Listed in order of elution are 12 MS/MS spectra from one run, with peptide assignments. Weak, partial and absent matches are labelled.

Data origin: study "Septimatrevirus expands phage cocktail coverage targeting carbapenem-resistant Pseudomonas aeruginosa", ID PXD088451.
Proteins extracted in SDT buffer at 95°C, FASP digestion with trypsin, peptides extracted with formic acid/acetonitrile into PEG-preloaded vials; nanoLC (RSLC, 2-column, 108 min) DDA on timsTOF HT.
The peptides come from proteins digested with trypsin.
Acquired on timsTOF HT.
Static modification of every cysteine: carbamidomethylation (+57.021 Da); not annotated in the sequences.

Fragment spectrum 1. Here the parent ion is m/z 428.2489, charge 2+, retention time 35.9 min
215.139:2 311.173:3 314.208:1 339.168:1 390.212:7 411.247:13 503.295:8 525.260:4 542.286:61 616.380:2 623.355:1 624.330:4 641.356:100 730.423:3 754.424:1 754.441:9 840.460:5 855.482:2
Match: TLVMVHR
Confidence: very high, 99%
PTMs: none | Error: +4.2 ppm
Matched peaks: y5 at 641.36, y4 at 542.29, y3 at 411.25, y6 at 754.44, y4-NH3 at 525.26, y5-NH3 at 624.33, b2 at 215.14, precursor at 855.48, b3 at 314.21

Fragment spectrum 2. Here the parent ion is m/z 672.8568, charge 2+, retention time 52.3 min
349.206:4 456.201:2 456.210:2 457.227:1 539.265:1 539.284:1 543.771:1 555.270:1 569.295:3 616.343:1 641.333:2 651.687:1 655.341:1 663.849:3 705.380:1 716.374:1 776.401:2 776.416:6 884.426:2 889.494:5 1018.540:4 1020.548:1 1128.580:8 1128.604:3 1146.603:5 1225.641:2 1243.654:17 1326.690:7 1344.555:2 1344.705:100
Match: TPQEIANELTTK
Confidence: very high, 99%
PTMs: none | Error: +4.3 ppm
Matched peaks: precursor at 1344.71, y11 at 1243.65, y7 at 776.42, y10 at 1146.60, y8 at 889.49, y3 at 349.21, y9 at 1018.54, b5 at 569.30, precursor-H2O 2+ at 663.85, b4 at 456.21, y11-H2O at 1225.64, PQEIA internal at 539.28, y6 at 705.38

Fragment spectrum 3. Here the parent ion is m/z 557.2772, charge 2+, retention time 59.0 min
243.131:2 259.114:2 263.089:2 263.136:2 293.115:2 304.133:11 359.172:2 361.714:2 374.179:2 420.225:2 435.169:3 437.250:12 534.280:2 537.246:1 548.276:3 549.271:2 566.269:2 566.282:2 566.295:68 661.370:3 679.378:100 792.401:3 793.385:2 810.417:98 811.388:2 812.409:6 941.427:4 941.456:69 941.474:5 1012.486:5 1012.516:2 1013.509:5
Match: TAMMIEYVR
Confidence: very high, 99%
PTMs: none | Error: +3.6 ppm
Matched peaks: y5 at 679.38, y6 at 810.42, y7 at 941.46, y4 at 566.30, y3 at 437.25, b3 at 304.13, y8 at 1012.49, b4 at 435.17, y5-H2O at 661.37, precursor-H2O 2+ at 548.28, y6-H2O at 792.40, y4-NH3 at 549.27, EY internal at 293.12, y3-NH3 at 420.23, MM internal at 263.09, y6-NH3 at 793.39

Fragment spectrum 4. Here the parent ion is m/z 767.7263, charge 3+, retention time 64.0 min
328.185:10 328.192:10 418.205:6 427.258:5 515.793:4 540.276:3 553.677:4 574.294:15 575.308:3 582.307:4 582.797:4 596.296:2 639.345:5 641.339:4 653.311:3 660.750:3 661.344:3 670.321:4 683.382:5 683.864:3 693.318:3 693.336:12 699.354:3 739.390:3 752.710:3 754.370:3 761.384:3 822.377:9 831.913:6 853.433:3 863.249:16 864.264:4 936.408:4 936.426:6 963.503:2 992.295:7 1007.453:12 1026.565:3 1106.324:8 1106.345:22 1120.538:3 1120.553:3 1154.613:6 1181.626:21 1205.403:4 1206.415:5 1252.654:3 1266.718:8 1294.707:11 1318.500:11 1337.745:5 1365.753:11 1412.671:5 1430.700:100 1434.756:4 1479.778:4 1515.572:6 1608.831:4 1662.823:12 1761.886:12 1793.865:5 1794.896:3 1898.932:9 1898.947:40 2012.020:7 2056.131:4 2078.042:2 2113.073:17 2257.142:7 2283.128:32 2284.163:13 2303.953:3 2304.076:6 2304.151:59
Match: TSTIHVDVEKAIANEDAFNAR
Confidence: very high, 99%
PTMs: none | Error: +7.5 ppm
Matched peaks: y13-H2O at 1430.70, b11 at 1181.63, y19 at 2113.07, y9 at 1007.45, y16 at 1761.89, y15 at 1662.82, y6 at 693.34, b12 at 1294.71, b13 at 1365.75, y17 at 1898.93, y7 at 822.38, a12 at 1266.72, y18 at 2012.02, y8 at 936.43, y15 2+ at 831.91, a13 at 1337.75, b6 at 639.35, b13 2+ at 683.38, b11-H2O 2+ at 582.31, b15 at 1608.83, b11-NH3 2+ at 582.80, b14 at 1479.78, b8 at 853.43, b5 at 540.28, b17 at 1794.90, b7 at 754.37, y10 at 1120.54, y11 2+ at 596.30

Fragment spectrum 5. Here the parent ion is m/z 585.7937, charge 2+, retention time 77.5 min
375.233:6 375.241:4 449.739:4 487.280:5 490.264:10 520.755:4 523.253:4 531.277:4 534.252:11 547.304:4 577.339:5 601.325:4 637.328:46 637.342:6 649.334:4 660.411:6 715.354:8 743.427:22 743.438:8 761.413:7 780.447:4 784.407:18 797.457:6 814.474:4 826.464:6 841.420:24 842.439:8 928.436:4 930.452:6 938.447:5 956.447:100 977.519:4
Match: TLDGFFDLSR
Confidence: very high, 99%
PTMs: none | Error: +1.0 ppm
Matched peaks: y8 at 956.45, y5 at 637.33, y7 at 841.42, y6 at 784.41, b5 at 534.25, y4 at 490.26, y3 at 375.23, y8-H2O at 938.45, FFDL internal at 523.25

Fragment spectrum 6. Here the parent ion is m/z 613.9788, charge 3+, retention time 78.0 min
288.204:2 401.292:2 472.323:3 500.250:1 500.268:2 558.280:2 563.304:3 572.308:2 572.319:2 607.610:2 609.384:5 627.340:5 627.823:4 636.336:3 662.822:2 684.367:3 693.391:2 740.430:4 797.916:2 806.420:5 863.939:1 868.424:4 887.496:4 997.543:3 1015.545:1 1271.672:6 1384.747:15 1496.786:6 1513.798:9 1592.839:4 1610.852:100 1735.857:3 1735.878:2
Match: NDPELQQQFMHALLR
Confidence: very high, 99%
PTMs: none | Error: +2.6 ppm
Matched peaks: y13 at 1610.85, y11 at 1384.75, y12 at 1513.80, y12-NH3 at 1496.79, y10 at 1271.67, y5 at 609.38, y6 at 740.43, y10-NH3 2+ at 627.82, y13-H2O at 1592.84, y7 at 887.50, y11-NH3 2+ at 684.37, y10 2+ at 636.34, y4 at 472.32, y2 at 288.20, y9 2+ at 572.31, y3 at 401.29, y8 at 1015.55

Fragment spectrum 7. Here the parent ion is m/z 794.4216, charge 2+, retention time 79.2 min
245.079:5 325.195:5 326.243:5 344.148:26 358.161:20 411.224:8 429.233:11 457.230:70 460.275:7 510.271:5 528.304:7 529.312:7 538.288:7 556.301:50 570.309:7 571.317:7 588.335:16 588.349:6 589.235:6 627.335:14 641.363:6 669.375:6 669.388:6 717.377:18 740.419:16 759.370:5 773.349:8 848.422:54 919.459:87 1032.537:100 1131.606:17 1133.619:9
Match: VDELVIAMEQEAIK
Confidence: very high, 99%
PTMs: none | Error: +3.8 ppm
Matched peaks: y9 at 1032.54, y8 at 919.46, b4 at 457.23, y7 at 848.42, b5 at 556.30, b3 at 344.15, DEL internal at 358.16, y6 at 717.38, y10 at 1131.61, b7 at 740.42, y5 at 588.34, a4 at 429.23, y4 at 460.28, a5 at 528.30, b5-H2O at 538.29, y5-NH3 at 571.32, b6 at 669.39, LVI internal at 326.24, DE internal at 245.08

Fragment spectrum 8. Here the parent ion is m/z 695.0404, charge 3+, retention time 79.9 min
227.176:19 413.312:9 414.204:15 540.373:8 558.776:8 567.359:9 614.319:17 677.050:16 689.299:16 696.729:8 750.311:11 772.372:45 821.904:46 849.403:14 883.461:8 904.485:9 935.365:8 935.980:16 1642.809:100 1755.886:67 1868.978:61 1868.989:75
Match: TIILVDAMGQHSGTWGGVLK
Confidence: high, 90%
PTMs: none | Error: +3.0 ppm
Matched peaks: y16 at 1642.81, y17 at 1755.89, y18 at 1868.98, y16 2+ at 821.90, y15 2+ at 772.37, II internal at 227.18, y9 at 904.49, b5 at 540.37

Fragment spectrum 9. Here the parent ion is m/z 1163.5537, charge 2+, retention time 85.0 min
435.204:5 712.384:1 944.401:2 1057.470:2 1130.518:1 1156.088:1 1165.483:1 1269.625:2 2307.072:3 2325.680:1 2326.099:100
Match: LGALELDEEDLALCSYVCAGK
Confidence: low, 60%
Matched peaks: precursor at 2326.10, y4 at 435.20, y8 at 944.40, b12 at 1269.63, b7 at 712.38

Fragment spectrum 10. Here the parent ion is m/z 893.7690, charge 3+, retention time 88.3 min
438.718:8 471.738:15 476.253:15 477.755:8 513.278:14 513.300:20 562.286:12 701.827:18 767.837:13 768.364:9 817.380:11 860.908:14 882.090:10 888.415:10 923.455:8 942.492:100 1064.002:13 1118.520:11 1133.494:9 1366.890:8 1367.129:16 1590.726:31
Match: TLLNAAQQNAFDDMGFPELQNVDK
Confidence: low, 60%
Matched peaks: y8 at 942.49, b15 at 1590.73, b5 at 513.30

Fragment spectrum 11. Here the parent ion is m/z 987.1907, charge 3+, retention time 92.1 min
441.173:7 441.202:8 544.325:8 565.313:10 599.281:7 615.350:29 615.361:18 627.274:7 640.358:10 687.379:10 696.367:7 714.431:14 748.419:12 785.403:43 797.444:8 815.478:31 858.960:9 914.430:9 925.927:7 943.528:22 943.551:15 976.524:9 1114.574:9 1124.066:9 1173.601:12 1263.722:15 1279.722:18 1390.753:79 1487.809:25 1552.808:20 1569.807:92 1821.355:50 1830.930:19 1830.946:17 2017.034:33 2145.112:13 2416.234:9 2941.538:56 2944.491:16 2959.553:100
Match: ILGMVPHATISAAQPLDDWQTVANAALR
Confidence: high, 90%
PTMs: none | Error: +4.0 ppm
Matched peaks: precursor at 2959.55, y14 at 1569.81, b14 at 1390.75, y14 2+ at 785.40, b19 at 2017.03, y8 at 815.48, b15 at 1487.81, y9 at 943.53, y6 at 615.36, b18 at 1830.95, y7 at 714.43, b20 at 2145.11, b7 at 748.42, y10 2+ at 565.31, b14-NH3 2+ at 687.38, b23 at 2416.23, b21-H2O 2+ at 1114.57, PLDD internal at 441.20, y5 at 544.33

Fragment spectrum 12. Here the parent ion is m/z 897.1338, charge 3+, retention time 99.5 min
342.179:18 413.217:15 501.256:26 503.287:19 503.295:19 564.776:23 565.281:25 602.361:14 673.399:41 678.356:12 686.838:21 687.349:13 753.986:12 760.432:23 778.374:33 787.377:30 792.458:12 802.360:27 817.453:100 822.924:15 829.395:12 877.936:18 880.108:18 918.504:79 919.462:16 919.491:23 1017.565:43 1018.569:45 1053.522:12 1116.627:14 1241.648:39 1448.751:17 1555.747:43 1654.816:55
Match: QLGLSSEDVAQIMNSVVTGSAVTQVR
Confidence: high, 90%
PTMs: none | Error: +1.6 ppm
Matched peaks: y8 at 817.45, y9 at 918.50, b16-H2O at 1654.82, y10 13C at 1018.57, y10 at 1017.57, b15-H2O at 1555.75, y6 at 673.40, b12 at 1241.65, y7 at 760.43, y4 at 503.30, y14 at 1448.75, y11 at 1116.63, y5 at 602.36